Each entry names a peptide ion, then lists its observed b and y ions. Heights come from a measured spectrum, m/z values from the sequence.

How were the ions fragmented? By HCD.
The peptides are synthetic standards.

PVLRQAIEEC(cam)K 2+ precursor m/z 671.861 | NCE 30
147.1128 (290) y1
197.1284 (110) b2
307.1435 (919) y2
310.2125 (20) b3
333.2083 (70) b6 2+
389.7503 (30) b7 2+
436.1860 (240) y3
454.2716 (130) b8 2+
466.3136 (90) b4
518.7929 (180) b9 2+
565.2286 (240) y4
573.8004 (100) y9 2+
594.3722 (50) b5
598.8082 (60) b10 2+
623.3347 (80) y10 2+
665.4093 (160) b6
678.3127 (80) y5
749.3498 (50) y6
778.4934 (450) b7
877.4084 (60) y7
907.5359 (639) b8
1033.5095 (60) y8
1036.5786 (999) b9
1146.5936 (120) y9
1196.6093 (210) b10

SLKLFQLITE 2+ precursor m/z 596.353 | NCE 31
148.0604 (350) y1
201.1234 (90) b2
249.1081 (999) y2
329.2183 (40) b3
359.2183 (100) b6 2+
362.1922 (30) y3
415.7604 (80) b7 2+
442.3024 (110) b4
522.8262 (90) b9 2+
589.3708 (50) b5
717.4294 (210) b6
830.5134 (509) b7
943.5975 (210) b8

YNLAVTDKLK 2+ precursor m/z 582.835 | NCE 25
147.1128 (90) y1
260.1969 (40) y2
278.1135 (999) b2
388.2918 (110) y3
391.1976 (360) b3
444.2816 (180) y8 2+
462.2347 (160) b4
501.3031 (240) y9 2+
503.3188 (50) y4
561.3031 (80) b5
604.3665 (390) y5
662.3508 (10) b6
703.4349 (539) y6
774.4720 (829) y7
777.3777 (30) b7
887.5560 (609) y8
905.4727 (20) b8
1001.5990 (80) y9
1018.5568 (70) b9

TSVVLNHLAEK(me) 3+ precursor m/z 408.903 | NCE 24
161.1284 (70) y1
189.0870 (270) b2
288.1554 (30) b3
290.1711 (20) y2
306.1792 (70) y5 2+
361.2082 (110) y3
363.2007 (160) y6 2+
419.7427 (509) y7 2+
469.2769 (999) y8 2+
474.2922 (120) y4
518.8111 (859) y9 2+
562.3271 (440) y10 2+
611.3511 (140) y5
725.3940 (290) y6
838.4781 (320) y7
937.5466 (80) y8

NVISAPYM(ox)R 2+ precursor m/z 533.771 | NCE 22
214.1186 (659) b2
327.1574 (20) y5 2+
327.2027 (290) b3
414.2347 (50) b4
427.2155 (110) y7 2+
476.7497 (10) y8 2+
485.2718 (20) b5
582.2704 (350) y4
653.3076 (190) y5
740.3396 (909) y6
853.4236 (999) y7

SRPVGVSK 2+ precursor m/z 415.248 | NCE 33
147.1128 (636) y1
234.1448 (661) y2
244.1404 (208) b2
249.1452 (39) b5 2+
293.6816 (39) y6 2+
298.6794 (13) b6 2+
333.2133 (13) y3
342.1954 (39) b7 2+
371.7321 (13) y7 2+
390.2347 (104) y4
440.2616 (117) b4
489.3031 (13) y5
497.2831 (999) b5
586.3559 (195) y6
596.3515 (830) b6
683.3835 (389) b7

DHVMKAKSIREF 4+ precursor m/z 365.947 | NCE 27
166.0863 (593) y1
226.1186 (51) y3 2+
253.0931 (931) b2
352.1616 (999) b3
389.5536 (135) b10 3+
390.2242 (169) y6 2+
403.5655 (68) y10 3+
405.7182 (135) b7 2+
425.7427 (356) y7 2+
432.5678 (237) b11 3+
449.2518 (220) y11 3+
451.2299 (626) y3
483.2020 (119) b4
489.7902 (457) y8 2+
555.3104 (119) y9 2+
564.3140 (220) y4
651.3461 (559) y5
779.4410 (119) y6
850.4781 (119) y7

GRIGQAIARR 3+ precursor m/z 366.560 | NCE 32
166.1137 (10) y2 2+
175.1190 (869) y1
201.6322 (50) y3 2+
214.1299 (200) b2
256.6506 (50) b5 2+
258.1743 (70) y4 2+
292.1692 (20) b6 2+
293.6928 (90) y5 2+
327.2139 (60) b3
331.2201 (40) y2
348.7112 (20) b7 2+
357.7221 (70) y6 2+
384.2354 (310) b4
386.2328 (999) y7 2+
402.2572 (320) y3
442.7749 (769) y8 2+
462.2803 (70) b9 2+
512.2939 (519) b5
515.3412 (70) y4
583.3311 (490) b6
586.3784 (70) y5
696.4152 (40) b7
714.4370 (10) y6
767.4523 (30) b8
771.4584 (20) y7

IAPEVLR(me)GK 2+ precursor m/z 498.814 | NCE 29
185.1284 (50) b2
406.7531 (999) y7 2+
442.2716 (100) y8 2+
487.3351 (30) y4
586.4035 (90) y5
715.4461 (60) y6
812.4988 (160) y7
883.5359 (10) y8